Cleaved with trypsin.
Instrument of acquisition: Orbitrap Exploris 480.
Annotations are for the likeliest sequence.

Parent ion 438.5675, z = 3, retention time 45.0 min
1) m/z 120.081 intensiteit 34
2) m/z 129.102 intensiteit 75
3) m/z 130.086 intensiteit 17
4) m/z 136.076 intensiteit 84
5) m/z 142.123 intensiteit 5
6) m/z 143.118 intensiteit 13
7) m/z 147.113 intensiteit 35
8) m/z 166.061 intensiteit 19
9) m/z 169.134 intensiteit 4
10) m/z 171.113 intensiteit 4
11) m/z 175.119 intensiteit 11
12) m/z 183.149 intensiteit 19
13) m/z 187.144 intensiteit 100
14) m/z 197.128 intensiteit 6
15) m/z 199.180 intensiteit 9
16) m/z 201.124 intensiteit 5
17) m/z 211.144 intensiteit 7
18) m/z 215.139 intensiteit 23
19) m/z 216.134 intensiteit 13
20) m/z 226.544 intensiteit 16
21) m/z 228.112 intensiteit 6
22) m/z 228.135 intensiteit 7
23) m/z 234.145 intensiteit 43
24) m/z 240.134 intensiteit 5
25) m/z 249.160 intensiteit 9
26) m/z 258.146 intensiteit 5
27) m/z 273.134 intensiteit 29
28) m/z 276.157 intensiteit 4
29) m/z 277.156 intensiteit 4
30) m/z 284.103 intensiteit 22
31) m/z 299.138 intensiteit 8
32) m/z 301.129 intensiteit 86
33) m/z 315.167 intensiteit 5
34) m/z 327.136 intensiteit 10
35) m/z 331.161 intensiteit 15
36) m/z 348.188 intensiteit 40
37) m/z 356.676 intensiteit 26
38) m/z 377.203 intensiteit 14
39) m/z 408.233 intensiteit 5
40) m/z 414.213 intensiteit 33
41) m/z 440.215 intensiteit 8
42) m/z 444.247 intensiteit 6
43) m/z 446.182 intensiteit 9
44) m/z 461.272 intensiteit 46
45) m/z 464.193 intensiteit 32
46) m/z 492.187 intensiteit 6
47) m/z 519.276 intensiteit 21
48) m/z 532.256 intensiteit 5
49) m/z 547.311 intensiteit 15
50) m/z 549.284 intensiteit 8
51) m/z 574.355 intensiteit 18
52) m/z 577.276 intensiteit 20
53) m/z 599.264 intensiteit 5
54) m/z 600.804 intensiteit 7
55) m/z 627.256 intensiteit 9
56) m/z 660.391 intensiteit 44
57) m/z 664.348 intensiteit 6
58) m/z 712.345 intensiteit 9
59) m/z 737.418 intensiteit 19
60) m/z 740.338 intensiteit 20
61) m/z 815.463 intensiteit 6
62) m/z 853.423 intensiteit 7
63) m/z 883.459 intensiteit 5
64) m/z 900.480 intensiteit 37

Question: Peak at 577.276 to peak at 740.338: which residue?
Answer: Subtraction gives 163.062, which matches the residue mass of tyrosine (Y) (163.063).

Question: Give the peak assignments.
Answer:
147.113	y1
234.145	y2
348.188	y3
461.272	y4
574.355	y5
737.418	y6
900.480	y7
519.276	y8^2
600.804	y9^2
277.156	b2
414.213	b3
577.276	b4
740.338	b5
853.423	b6
129.102	y1-H2O
130.086	y1-NH3
216.134	y2-H2O
331.161	y3-NH3
444.247	y4-NH3
883.459	y7-NH3
249.160	a2
549.284	a4
712.345	a5
228.135	internal LN
273.134	internal YH-CO
299.138	internal YY-CO
301.129	internal YH
315.167	internal LNS
327.136	internal YY
440.215	internal YYI
464.193	internal YHY
627.256	internal YHYY
136.076	imm. Y

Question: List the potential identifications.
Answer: IYHYYILNSK
Confidence in the match: very high

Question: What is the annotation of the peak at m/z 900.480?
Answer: The peak at m/z 900.480 is y7: the last 7 residues (YYILNSK), charge 1+.

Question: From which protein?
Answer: tRNA pseudouridine synthase A (truA, H9UAR9), residues 110 to 119.

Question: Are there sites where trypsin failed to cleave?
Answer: No missed sites.